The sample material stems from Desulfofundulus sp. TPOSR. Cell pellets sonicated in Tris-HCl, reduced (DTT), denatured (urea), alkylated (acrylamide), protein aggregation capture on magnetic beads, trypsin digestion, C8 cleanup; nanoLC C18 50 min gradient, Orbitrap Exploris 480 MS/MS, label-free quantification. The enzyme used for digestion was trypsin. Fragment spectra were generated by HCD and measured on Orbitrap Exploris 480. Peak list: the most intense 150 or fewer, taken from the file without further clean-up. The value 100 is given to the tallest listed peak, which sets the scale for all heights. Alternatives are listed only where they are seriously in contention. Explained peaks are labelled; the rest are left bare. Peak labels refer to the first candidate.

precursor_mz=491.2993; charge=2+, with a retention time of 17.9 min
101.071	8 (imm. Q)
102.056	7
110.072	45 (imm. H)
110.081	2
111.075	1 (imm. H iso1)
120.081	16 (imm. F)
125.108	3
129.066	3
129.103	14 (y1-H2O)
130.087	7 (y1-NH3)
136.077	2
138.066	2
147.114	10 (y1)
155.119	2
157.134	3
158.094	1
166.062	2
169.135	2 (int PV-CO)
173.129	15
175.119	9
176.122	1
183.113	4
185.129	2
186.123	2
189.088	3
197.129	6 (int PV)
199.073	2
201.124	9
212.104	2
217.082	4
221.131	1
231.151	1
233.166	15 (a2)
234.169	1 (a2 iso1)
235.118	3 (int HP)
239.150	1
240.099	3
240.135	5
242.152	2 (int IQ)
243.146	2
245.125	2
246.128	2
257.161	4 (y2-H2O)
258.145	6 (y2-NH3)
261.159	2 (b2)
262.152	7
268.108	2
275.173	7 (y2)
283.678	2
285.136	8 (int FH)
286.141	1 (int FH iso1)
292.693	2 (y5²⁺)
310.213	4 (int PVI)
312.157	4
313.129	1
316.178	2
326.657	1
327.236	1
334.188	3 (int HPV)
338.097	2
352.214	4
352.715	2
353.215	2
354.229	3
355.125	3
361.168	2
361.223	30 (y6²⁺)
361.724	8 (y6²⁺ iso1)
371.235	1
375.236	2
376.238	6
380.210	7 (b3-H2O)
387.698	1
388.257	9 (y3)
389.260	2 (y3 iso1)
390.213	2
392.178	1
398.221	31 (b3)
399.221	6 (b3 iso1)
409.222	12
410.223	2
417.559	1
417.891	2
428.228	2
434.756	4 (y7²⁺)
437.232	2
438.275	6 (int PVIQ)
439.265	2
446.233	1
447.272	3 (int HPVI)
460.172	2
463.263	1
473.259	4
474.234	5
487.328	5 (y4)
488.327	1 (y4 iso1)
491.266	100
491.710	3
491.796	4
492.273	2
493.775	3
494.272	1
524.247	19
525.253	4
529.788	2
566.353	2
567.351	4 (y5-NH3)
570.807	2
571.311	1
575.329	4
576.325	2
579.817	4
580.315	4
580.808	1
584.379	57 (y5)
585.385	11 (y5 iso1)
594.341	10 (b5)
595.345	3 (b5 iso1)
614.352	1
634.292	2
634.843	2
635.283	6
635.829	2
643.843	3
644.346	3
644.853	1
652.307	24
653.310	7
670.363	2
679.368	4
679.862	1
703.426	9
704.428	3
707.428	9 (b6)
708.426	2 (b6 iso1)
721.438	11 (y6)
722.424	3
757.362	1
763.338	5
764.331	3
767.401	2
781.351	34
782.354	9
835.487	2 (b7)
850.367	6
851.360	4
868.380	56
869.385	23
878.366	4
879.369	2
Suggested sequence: LFHPVIQK
Certainty: 99%
Modified residues: none
Error: +3.4 ppm
Share of listed intensity explained: 41%
Backbone bonds with an ion: 7 of 7
Order taken from the database: none